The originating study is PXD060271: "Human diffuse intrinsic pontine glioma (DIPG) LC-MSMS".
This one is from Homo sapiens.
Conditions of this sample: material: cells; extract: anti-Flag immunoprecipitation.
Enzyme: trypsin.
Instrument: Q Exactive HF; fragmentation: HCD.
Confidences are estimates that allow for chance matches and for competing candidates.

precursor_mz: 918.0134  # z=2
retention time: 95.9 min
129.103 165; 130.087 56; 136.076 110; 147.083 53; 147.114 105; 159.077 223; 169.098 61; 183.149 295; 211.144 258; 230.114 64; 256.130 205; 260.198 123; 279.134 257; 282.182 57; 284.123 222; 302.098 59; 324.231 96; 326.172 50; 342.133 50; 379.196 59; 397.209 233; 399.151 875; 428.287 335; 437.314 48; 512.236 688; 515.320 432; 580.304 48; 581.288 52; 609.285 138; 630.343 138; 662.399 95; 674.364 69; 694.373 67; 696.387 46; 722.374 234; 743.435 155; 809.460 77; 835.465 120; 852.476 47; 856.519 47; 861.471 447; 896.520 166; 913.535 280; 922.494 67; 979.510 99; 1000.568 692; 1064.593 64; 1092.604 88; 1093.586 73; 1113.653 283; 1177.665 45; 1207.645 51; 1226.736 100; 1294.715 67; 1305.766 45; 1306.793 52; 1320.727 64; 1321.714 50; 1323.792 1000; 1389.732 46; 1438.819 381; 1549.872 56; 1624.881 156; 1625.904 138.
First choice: LPE(cam)DPLLSGLLDSPALK, highly likely
Monoisotopic mass: 1834.0088 Da
Mass error: +1.9 ppm
Intensity explained: 81%
Species: Homo sapiens
Precursor neutral mass: 1834.012 Da
Residues the ladder does not order: P14-A15
What each peak is: 147.114 y1, 260.198 y2, 428.287 y4, 515.320 y5, 630.343 y6, 743.435 y7, 856.519 y8, 913.535 y9, 1000.568 y10, 1113.653 y11, 1226.736 y12, 1323.792 y13, 662.399 y13^2+, 1438.819 y14, 1624.881 y15, 861.471 y16^2+, 211.144 b2, 397.209 b3, 512.236 b4, 609.285 b5, 722.374 b6, 835.465 b7, 922.494 b8, 979.510 b9, 1092.604 b10, 129.103 y1-18, 130.087 y1-17, 379.196 b3-18, 1389.732 b13-18, 183.149 a2, 169.098 internal-PA, 256.130 internal-SPA, 282.182 internal-PAL, 284.123 internal-PE(cam), 302.098 internal-E(cam)D, 324.231 internal-PLL, 326.172 internal-DPL, 399.151 internal-PE(cam)D